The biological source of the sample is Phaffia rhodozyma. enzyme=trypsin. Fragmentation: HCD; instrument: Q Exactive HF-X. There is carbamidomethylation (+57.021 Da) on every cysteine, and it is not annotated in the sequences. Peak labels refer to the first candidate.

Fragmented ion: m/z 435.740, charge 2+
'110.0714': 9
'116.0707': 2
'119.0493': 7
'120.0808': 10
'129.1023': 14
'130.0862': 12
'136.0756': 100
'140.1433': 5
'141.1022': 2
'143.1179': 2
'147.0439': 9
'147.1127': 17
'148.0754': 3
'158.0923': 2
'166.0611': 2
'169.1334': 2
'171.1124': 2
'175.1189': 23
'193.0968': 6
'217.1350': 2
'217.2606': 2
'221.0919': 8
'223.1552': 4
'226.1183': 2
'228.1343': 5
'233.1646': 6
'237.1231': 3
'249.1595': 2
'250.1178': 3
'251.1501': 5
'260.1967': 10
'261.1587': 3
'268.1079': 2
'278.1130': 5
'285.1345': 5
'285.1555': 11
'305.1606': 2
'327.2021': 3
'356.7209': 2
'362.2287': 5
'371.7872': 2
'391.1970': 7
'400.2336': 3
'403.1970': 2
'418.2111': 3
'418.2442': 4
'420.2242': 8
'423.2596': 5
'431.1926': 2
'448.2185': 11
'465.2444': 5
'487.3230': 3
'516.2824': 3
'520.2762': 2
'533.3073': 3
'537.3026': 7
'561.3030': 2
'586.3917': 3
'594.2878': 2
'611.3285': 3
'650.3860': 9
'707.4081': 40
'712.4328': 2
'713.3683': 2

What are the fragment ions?
147.11  y1 +K
260.20  y2 +I
423.26  y3 +Y
537.30  y4 +N
650.39  y5 +L
707.41  y6 +G
221.09  b2 +YG
448.22  b4 +LN
129.10  y1-H2O
130.09  y1-NH3
520.28  y4-NH3
431.19  b4-NH3
193.10  a2
420.22  a4
143.12  internal GL-CO
171.11  internal GL
228.13  internal LN
250.12  internal NY-CO
278.11  internal NY
285.16  internal GLN
391.20  internal LNY
136.08  Y immonium

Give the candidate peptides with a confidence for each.
YGLNYIK
Reliability: very strong

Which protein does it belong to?
Succinate--CoA ligase [ADP-forming] subunit beta, mitochondrial (A0A0F7SWJ9), residues 279 to 285.